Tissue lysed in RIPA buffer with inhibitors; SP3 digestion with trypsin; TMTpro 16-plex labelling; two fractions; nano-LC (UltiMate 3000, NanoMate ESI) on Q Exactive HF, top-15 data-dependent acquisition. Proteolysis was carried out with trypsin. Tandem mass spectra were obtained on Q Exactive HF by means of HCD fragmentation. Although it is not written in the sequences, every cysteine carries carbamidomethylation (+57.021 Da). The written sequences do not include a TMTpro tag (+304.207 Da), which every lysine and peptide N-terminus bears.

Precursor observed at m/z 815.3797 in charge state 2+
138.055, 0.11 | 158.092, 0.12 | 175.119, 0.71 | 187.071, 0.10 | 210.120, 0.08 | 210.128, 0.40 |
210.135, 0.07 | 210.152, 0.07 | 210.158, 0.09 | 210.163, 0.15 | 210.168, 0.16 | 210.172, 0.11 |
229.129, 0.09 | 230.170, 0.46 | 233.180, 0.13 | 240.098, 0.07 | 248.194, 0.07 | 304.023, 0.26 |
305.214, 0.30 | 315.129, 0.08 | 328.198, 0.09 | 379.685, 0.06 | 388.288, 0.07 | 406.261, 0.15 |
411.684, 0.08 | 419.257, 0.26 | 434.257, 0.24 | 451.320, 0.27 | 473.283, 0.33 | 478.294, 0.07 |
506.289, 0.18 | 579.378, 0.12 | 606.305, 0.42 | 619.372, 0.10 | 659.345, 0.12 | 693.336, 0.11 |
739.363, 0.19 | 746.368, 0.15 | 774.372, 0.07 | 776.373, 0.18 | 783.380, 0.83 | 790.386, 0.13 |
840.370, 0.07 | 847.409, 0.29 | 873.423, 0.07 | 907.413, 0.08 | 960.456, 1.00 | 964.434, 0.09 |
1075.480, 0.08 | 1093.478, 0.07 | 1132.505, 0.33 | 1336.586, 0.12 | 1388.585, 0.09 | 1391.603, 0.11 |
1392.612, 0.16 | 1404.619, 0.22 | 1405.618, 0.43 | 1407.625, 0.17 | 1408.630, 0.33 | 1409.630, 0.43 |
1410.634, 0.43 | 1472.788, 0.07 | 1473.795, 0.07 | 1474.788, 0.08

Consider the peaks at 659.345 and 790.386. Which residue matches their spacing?
The residue matching the gap of 131.041 is methionine (M), residue mass 131.040.

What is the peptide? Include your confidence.
EGDSM[+15.9949]MGEQVAR
Est. probability: 99%
Other possibilities: -

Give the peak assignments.
960.46 = y9-64 | 783.38 = parent-64^2+ | 175.12 = y1 | 606.31 = b3 | 473.28 = y4 | 1132.51 = y11-64 | 305.21 = intact tag | 434.26 = b1 | 776.37 = b5-64 | 406.26 = a1 | 790.39 = y7 | 158.09 = y1-17 | 659.35 = y6 | 693.34 = b4 | 328.20 = y3-17 | 964.43 = b7-64 | 229.13 = y2-17 | 315.13 = int. GEQ | 1075.48 = y10-64 | 907.41 = b6-64 | 1093.48 = b8-64 | 840.37 = b5 | 873.42 = y8-64

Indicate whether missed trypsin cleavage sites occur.
It has none.

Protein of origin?
Prostaglandin reductase 1 (Ptgr1, P97584), residues 59 to 70.

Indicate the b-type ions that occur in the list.
b1, b3, b4 and b5.